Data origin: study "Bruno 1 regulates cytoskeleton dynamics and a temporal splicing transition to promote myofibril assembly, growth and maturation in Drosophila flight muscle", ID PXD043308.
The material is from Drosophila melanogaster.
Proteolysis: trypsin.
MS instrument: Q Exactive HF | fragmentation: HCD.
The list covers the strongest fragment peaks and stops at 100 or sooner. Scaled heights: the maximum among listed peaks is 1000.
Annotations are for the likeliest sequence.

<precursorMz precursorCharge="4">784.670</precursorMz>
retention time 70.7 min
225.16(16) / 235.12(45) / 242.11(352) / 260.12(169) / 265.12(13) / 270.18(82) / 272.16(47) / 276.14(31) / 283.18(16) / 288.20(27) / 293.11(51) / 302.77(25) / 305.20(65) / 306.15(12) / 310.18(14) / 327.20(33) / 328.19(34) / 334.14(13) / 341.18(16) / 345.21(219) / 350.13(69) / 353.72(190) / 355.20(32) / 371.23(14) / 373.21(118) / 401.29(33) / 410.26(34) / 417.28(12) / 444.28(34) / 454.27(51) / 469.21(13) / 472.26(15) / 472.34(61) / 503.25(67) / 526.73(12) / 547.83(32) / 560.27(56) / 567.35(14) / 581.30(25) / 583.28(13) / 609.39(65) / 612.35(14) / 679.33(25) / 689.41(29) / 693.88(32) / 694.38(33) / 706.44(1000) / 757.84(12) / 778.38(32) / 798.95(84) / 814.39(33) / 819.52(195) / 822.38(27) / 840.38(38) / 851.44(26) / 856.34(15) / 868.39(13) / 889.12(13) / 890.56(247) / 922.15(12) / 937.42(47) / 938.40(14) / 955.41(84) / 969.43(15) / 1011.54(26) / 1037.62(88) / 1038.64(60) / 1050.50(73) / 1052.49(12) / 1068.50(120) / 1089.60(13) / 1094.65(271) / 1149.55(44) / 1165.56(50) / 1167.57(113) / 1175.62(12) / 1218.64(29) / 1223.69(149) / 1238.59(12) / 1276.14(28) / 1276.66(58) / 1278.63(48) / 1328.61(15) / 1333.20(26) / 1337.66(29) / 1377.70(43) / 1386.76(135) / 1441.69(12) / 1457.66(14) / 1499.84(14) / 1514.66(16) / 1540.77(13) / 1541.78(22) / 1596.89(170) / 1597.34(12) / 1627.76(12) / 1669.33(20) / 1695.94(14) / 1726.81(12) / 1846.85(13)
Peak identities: 235.12: int(PH), 242.11: b3-H2O, 260.12: b3, 265.12: int(YE-CO), 270.18: int(GIV), 272.16: int(TGI), 276.14: int(GFA), 288.20: y2, 293.11: int(YE), 305.20: y5 2+, 328.19: int(VLD), 334.14: int(EGF), 345.21: y6-NH3 2+, 350.13: int(YEG), 353.72: y6 2+, 355.20: b4-H2O, 371.23: int(TGIV), 373.21: b4, 401.29: y3, 410.26: y7 2+, 454.27: b5-H2O, 503.25: int(PIYE), 547.83: y10 2+, 560.27: int(PIYEG), 567.35: b6-H2O, 609.39: y5, 612.35: y11 2+, 689.41: y6-NH3, 693.88: y12 2+, 694.38: y12 2+ M+1, 706.44: y6, 798.95: y14 2+, 819.52: y7, 890.56: y8, 1037.62: y9, 1094.65: y10, 1218.64: y23 2+, 1223.69: y11, 1276.14: y24 2+, 1386.76: y12, 1499.84: y13, 1596.89: y14, 1695.94: y15
Candidate peptides:
1) TTGIVLDSGDGVSHTVPIYEGFALPHAILR - 99%
Formula: C142H223N37O43
Monoisotopic mass: 3134.6400 Da
Bonds covered: 17 of 29
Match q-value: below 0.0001
Protein's organism: Drosophila melanogaster
Measured neutral mass: 3134.651 Da